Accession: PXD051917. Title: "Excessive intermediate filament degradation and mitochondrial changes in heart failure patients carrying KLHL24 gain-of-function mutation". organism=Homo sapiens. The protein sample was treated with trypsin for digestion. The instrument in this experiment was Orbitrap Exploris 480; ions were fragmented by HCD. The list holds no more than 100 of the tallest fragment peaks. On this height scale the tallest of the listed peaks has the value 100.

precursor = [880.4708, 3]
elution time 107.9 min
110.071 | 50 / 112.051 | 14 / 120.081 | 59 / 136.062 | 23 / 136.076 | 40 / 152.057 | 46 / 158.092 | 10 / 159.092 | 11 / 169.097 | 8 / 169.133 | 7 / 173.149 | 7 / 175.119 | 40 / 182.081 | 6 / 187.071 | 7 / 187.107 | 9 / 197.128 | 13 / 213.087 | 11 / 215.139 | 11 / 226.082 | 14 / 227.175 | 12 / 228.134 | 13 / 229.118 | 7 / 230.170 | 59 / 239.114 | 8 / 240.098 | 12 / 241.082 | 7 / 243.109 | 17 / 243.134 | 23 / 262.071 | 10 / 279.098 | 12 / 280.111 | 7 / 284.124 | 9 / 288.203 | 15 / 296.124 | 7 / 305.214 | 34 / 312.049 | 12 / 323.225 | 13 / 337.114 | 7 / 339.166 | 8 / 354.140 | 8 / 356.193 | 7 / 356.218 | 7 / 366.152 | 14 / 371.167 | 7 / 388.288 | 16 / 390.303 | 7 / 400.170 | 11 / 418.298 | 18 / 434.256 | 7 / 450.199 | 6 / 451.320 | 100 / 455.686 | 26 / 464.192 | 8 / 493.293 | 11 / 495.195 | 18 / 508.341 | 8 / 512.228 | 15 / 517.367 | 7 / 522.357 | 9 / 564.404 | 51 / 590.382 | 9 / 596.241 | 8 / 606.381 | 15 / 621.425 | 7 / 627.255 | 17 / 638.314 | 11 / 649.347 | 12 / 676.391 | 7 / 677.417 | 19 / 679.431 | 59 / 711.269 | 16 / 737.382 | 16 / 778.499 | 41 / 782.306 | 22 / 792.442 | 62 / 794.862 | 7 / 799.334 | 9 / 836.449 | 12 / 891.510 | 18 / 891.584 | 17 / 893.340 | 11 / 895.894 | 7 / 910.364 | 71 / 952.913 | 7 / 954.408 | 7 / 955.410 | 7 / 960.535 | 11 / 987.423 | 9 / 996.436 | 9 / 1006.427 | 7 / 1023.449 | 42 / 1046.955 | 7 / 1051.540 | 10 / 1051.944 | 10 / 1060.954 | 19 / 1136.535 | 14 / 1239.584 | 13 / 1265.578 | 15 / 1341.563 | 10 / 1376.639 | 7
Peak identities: y1 +K(tmtpro) (451.320), y2 +L (564.404), y3 +D (679.431), y4 +V (778.499), y5 +L (891.584), b4 (366.152), b5 +E (495.195), b6 +T (596.241), b7 +D (711.269), b8 +A (782.306), b9 +Q (910.364), b9 2+ (455.686), b10 +I (1023.449), b10 2+ (512.228), b11 +L (1136.535), b12 +E (1265.578), b9-NH3 (893.340), b10-NH3 (1006.427), internal LNQ (356.193), internal ILE (356.218), internal NQQ (371.167), immonium H (110.071), intact tag (305.214)
Call: NGGHETDAQILELNQQLVDLK(tmtpro)
Probability: 0.99
Matched intensity: 38% | Cleavages seen: 14 of 20 | Protein: Microtubule-associated protein RP/EB family member 3 (MAPRE3, Q9UPY8) | Position in protein: 193-213 | Organism: Homo sapiens | Observed mass: 2638.391 Da | Stretches of unproven order: N1-H4, L13-Q16